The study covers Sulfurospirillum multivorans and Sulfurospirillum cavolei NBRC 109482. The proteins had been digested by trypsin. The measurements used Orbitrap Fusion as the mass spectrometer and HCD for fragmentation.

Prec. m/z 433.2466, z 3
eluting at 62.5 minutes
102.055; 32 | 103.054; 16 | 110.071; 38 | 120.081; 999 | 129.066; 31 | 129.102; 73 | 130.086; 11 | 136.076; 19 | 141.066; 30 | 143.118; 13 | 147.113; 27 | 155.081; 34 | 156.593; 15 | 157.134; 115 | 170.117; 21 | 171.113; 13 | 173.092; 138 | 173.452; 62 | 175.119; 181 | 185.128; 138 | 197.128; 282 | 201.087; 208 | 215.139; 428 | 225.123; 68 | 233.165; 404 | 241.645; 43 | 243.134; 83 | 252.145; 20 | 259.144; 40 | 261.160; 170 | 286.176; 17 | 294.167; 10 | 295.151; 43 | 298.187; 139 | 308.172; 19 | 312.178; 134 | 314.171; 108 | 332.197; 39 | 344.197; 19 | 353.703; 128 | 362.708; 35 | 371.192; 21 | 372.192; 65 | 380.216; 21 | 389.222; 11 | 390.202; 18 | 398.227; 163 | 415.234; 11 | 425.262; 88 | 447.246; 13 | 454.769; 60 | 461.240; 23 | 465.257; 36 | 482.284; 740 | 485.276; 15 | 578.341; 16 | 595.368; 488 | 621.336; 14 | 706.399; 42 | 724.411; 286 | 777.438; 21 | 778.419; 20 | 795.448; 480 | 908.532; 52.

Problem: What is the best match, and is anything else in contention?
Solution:
  ELFLAEIGLHR (very strong, 99%)

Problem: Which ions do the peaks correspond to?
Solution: a1 102.055; immonium H 110.071; immonium F 120.081; internal IG-CO 143.118; y2^2 156.593; internal LA-CO 157.134; internal IG 171.113; internal AE-CO 173.092; y1 175.119; internal LA 185.128; internal AE 201.087; a2 215.139; b2-H2O 225.123; internal LF-CO 233.165; y4^2 241.645; b2 243.134; internal LF 261.160; y2-H2O 294.167; y2-NH3 295.151; y5^2 298.187; internal GLH 308.172; y2 312.178; internal LAE 314.171; internal FLA 332.197; y6-H2O^2 353.703; y6^2 362.708; internal AEIG 371.192; b3-H2O 372.192; y7-H2O^2 389.222; b3 390.202; y7^2 398.227; y3 425.262; y8^2 454.769; internal FLAE 461.240; y4-NH3 465.257; y4 482.284; b4-H2O 485.276; y5-NH3 578.341; y5 595.368; y6-H2O 706.399; y6 724.411; y7-H2O 777.438; y7-NH3 778.419; y7 795.448; y8 908.532

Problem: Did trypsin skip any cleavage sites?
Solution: Zero missed sites.

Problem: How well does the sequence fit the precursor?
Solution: Error in ppm: -0.8 (calculated m/z 433.2470).

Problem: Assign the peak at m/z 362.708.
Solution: m/z 362.708: y6^2, the last 6 residues (EIGLHR), charge 2+.